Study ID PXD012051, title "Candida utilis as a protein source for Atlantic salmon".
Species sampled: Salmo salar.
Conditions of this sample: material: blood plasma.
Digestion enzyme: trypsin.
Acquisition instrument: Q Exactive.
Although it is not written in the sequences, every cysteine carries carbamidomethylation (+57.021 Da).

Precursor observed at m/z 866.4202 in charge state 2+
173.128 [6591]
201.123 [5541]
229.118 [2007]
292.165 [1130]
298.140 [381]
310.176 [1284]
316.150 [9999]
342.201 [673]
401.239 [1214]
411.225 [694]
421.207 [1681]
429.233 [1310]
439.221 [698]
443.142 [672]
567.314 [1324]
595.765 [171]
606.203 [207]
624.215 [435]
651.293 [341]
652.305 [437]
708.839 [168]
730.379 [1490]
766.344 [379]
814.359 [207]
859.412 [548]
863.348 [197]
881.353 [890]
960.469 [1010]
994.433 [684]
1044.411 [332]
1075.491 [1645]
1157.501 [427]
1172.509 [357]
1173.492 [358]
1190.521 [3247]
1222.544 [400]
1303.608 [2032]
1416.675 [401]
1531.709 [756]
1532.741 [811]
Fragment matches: [(310.176, "y2+ +YK"), (439.221, "y3+ +E"), (567.314, "y4+ +K"), (730.379, "y5+ +Y"), (859.412, "y6+ +E"), (960.469, "y7+ +T"), (1075.491, "y8+ +D"), (1190.521, "y9+ +D"), (595.765, "y9++"), (1303.608, "y10+ +L"), (652.305, "y10++"), (1416.675, "y11+ +L"), (708.839, "y11++"), (1531.709, "y12+ +D"), (201.123, "b2+ +SI"), (316.150, "b3+ +D"), (429.233, "b4+ +L"), (292.165, "y2-H2O+"), (421.207, "y3-H2O+"), (1172.509, "y9-H2O+"), (1173.492, "y9-NH3+"), (298.140, "b3-H2O+"), (411.225, "b4-H2O+"), (173.128, "a2+"), (401.239, "a4+"), (229.118, "int(ID)"), (342.201, "int(IDL)")]
Best hit: SIDLLDDTEYKEYK
Estimated confidence: 0.99
Molecular formula: C77H118N16O29
Theoretical neutral mass: 1730.8251 Da
Mass error: +0.5 ppm
Explained intensity: 89%
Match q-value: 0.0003
Neutral mass: 1730.826 Da
Order taken from the database: S1-I2, Y13-K14